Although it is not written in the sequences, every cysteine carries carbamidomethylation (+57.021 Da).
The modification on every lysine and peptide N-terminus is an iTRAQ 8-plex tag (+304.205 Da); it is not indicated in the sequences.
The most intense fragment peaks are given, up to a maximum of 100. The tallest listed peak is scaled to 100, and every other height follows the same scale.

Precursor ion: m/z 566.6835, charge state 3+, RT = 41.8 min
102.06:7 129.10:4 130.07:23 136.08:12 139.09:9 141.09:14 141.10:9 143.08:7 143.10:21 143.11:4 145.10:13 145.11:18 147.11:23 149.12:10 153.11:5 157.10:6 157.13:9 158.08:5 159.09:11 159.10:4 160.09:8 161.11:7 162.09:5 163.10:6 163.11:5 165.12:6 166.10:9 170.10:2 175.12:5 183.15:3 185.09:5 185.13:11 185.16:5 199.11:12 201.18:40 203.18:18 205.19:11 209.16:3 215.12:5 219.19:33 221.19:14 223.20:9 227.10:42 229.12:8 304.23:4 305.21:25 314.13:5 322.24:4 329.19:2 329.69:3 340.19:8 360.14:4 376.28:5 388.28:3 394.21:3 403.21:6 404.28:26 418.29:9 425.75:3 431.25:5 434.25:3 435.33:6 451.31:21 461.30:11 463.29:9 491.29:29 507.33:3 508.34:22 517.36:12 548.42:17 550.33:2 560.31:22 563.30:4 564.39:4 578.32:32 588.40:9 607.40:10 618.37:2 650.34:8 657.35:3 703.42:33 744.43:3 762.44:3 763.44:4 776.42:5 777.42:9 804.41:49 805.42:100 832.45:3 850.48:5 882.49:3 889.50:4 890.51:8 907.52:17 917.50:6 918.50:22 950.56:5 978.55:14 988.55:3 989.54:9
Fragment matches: 508.34 = y2 +KG, 607.40 = y3 +V, 404.28 = b1 +V, 517.36 = b2 +L, 588.40 = b3 +A, 703.42 = b4 +D, 850.48 = b5 +F, 907.52 = b6 +G, 978.55 = b7 +A, 889.50 = b6-18, 376.28 = a1, 950.56 = a7, 305.21 = whole tag
ID: VLADFGAIVKG
Chance of being right: 90%
Modifications: only the fixed ones
Matched intensity: 16%
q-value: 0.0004
Taxon: Microcystis aeruginosa
Neutral mass: 1697.029 Da

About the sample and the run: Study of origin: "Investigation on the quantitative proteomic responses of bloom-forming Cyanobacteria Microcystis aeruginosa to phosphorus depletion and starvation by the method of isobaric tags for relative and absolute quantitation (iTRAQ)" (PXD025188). Derived from Microcystis aeruginosa. Recorded for this sample: strain: FACHB-905; material: cells; medium: BG-11 with varied phosphorus; time: 7 days; mixed conditions: phosphorus 5.4 mg/L (2 replicates), 0.054 mg/L (3 replicates), 0 mg/L (3 replicates); fraction: SCX fraction 5. The digest was prepared with trypsin. Instrument: Q Exactive HF, HCD.